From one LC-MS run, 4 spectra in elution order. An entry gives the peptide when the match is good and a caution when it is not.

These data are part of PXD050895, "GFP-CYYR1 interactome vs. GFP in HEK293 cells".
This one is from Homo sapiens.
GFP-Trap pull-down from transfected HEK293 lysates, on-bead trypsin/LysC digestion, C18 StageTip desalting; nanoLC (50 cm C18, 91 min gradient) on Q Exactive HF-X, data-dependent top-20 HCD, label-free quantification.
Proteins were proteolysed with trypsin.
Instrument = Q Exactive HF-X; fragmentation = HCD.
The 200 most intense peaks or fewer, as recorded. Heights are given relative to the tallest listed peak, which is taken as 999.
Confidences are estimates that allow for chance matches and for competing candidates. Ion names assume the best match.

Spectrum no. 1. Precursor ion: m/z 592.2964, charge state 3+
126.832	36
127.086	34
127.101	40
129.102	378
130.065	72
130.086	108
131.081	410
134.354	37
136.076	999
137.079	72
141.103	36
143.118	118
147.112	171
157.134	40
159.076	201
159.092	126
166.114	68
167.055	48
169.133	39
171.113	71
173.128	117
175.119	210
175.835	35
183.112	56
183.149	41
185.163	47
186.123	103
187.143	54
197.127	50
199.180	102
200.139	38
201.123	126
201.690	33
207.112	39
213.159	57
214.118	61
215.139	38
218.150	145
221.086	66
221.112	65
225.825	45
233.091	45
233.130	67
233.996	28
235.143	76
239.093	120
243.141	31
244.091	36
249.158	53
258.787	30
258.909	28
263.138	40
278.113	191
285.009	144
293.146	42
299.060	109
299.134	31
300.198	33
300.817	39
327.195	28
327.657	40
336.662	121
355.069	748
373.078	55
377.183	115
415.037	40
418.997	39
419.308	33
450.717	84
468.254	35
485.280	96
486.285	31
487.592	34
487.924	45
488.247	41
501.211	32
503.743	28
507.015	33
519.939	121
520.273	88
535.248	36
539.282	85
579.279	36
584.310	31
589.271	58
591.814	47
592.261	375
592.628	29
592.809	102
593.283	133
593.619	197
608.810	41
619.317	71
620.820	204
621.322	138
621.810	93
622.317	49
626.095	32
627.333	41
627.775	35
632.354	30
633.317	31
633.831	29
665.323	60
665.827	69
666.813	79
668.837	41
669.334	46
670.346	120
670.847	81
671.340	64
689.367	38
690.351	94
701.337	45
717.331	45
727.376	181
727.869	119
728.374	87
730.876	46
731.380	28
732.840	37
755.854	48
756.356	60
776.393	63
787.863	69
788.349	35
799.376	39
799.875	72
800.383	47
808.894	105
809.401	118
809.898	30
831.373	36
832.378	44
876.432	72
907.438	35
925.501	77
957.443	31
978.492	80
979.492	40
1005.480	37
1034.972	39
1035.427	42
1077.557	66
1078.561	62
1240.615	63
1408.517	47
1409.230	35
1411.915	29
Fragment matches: imm Y at 136.076 | a2 at 131.081 | y1-H2O at 129.102 | y10++ at 620.820 | b2 at 159.076 | y12++ at 727.376 | y1 at 147.112 | y2 at 218.150 | y10++ isotope at 621.322 | y2-NH3 at 201.123 | y11++ at 670.346 | y13++ isotope at 809.401 | y1-NH3 at 130.086 | y13++ at 808.894 | y9++ at 539.282 | y11++ isotope at 670.847 | y8 at 978.492 | imm Y isotope at 137.079 | y9 at 1077.557 | y10 at 1240.615 | y9 isotope at 1078.561 | y8 isotope at 979.492 | y2-H2O at 200.139 | b5 at 535.248 | y13++ 2nd isotope at 809.898
Peptide candidates:
1) SAYNVYVAERFQEAK - 0.99
Mods: none | Protein: Transcription factor A, mitochondrial (TFAM, Q00059)

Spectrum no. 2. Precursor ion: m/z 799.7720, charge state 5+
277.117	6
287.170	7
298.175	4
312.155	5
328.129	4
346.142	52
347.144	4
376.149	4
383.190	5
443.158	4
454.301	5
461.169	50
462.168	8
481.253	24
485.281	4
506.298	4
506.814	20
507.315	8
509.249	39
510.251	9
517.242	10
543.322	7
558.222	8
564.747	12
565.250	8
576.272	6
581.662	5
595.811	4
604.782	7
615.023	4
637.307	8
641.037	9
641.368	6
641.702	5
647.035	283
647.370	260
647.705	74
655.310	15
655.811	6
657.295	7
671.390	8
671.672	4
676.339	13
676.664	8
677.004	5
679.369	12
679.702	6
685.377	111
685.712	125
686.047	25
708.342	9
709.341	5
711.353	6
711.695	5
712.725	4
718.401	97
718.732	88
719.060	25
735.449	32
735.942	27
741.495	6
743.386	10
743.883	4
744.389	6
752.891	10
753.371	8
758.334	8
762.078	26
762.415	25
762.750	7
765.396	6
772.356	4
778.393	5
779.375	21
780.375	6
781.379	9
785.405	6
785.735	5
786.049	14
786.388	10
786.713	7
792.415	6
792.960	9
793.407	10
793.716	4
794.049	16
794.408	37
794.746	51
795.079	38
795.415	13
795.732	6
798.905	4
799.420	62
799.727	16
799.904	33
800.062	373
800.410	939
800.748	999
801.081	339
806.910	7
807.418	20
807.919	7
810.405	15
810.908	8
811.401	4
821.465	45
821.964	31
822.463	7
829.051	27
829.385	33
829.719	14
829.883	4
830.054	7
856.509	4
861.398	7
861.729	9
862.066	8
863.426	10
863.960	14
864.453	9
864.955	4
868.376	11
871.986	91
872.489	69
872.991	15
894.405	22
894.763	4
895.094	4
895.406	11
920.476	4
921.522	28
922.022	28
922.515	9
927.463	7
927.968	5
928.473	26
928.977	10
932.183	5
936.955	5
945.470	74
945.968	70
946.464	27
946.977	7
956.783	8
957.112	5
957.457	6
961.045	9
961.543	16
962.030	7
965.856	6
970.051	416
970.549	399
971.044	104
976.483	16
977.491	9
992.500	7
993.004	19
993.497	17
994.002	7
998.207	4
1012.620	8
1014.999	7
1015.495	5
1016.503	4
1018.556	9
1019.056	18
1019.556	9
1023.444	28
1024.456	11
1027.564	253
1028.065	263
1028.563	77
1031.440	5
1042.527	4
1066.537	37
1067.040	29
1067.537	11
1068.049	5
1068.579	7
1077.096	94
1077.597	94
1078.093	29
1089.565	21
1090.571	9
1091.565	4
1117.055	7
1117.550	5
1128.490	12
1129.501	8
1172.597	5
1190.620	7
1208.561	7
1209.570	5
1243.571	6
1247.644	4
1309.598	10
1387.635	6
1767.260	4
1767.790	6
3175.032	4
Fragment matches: b22+++ isotope at 829.385 | b22+++ at 829.051 | b15++ at 807.418 | b21+++ at 786.049 | b22+++ 2nd isotope at 829.719 | y9 at 1128.490 | y9++ at 564.747 | y7 at 868.376 | b21+++ isotope at 786.388 | b23+++ isotope at 861.729 | y9++ isotope at 565.250 | b23+++ 2nd isotope at 862.066 | y9 isotope at 1129.501 | b22+++ 3rd isotope at 830.054 | b23+++ at 861.398 | b15++ isotope at 807.919 | b18++ at 1014.999 | y8 at 1031.440 | b18++ isotope at 1015.495
Peptide candidates:
1) RITAAQALAHAYFAQYHDPDDEPVADPYDQSFESR - 0.60
Likely co-fragmented peptide: DMVDPVTGDKLTDRDIIVLQR, 3+, precursor 800.42. Ions: b3 at 346.142 | b4 at 461.169 | b5 at 558.222 | y6 at 741.495 | b7 at 758.334 | y8 at 1012.620 | b13 at 1387.635

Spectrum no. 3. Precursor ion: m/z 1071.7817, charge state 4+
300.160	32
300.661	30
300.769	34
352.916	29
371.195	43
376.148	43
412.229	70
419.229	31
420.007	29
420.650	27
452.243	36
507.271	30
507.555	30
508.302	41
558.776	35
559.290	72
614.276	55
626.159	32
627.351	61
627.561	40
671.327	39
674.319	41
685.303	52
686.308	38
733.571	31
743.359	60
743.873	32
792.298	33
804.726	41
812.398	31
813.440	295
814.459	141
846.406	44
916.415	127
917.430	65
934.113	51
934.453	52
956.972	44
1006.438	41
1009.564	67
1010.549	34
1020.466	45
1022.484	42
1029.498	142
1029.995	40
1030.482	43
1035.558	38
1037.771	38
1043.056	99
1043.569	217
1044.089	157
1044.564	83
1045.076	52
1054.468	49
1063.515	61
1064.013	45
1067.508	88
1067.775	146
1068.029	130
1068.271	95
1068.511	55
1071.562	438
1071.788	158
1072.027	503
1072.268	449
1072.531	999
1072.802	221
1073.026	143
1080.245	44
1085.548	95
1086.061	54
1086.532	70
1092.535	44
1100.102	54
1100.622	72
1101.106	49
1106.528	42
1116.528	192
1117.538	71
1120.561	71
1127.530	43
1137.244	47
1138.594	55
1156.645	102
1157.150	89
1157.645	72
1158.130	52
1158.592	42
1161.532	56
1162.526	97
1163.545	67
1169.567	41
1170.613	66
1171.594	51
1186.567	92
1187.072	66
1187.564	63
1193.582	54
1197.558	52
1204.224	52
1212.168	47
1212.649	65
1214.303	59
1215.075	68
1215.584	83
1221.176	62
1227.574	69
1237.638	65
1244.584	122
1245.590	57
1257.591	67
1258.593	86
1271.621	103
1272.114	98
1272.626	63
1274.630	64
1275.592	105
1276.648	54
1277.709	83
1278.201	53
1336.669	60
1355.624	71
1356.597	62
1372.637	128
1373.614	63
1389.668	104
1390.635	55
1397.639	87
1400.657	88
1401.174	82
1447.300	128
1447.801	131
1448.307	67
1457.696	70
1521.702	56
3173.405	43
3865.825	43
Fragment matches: b7 at 813.440 | y9 at 1116.528 | y8 at 1029.498 | y11 at 1372.637 | y7 at 916.415 | y10 at 1244.584 | b22++ at 1271.621 | b22++ isotope at 1272.114 | b18++ at 1085.548 | b20++ at 1186.567 | prec-NH3++++ at 1067.508 | b21++ isotope at 1215.584 | y4 at 559.290 | y11-NH3 at 1355.624 | b19-NH3++ at 1120.561 | y9 isotope at 1117.538 | y3 at 412.229 | y10-NH3 at 1227.574 | b21++ at 1215.075 | b9 at 1009.564 | b20++ isotope at 1187.072 | b22++ 2nd isotope at 1272.626 | b20++ 2nd isotope at 1187.564 | b5 at 627.351 | y19+++ at 743.359 | y10 isotope at 1245.590 | b10 at 1138.594 | y10-NH3++ at 614.276 | b17-NH3++ at 1020.466 | y16++ at 956.972 | y20-H2O++ at 1169.567 | y5 at 674.319 | y9++ at 558.776
Peptide candidates:
1) LERLDSVPVEEQEEFKQLSDGIQELQQSLNQDFHQK - 0.90
Mods: none | Protein: Kinetochore protein Nuf2 (NUF2, Q9BZD4)

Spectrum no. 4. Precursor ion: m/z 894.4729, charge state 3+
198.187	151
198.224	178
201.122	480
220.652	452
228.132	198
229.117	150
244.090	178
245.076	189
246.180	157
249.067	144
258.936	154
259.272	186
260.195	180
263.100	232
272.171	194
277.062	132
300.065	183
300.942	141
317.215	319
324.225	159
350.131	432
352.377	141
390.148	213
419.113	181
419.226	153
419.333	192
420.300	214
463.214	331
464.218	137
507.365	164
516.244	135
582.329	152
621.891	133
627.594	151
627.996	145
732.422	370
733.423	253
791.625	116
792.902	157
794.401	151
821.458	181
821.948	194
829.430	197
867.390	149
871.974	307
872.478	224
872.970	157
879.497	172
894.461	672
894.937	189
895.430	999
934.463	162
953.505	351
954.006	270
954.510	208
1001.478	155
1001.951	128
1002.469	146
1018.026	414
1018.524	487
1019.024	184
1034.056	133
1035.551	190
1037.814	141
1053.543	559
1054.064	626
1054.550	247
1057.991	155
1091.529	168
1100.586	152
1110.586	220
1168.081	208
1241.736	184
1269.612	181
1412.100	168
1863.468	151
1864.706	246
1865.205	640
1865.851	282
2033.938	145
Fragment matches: prec+++ at 894.461 | y20++ at 1053.543 | y19++ isotope at 1018.524 | b2 at 201.122 | internal SFD at 350.131 | y19++ at 1018.026 | y18++ at 953.505 | b4 at 463.214 | y3 at 317.215 | y17++ at 871.974 | y18++ isotope at 954.006 | y17++ isotope at 872.478 | y18++ 2nd isotope at 954.510 | y12 at 1241.736 | y19++ 2nd isotope at 1019.024 | y16++ at 821.458 | y2 at 246.180 | b4 isotope at 464.218
Peptide candidates:
1) ISFDLAEYTADVDGVGTLRLLDAVK - 0.90
Mods: none | Protein: GDP-mannose 4,6 dehydratase (GMDS, O60547)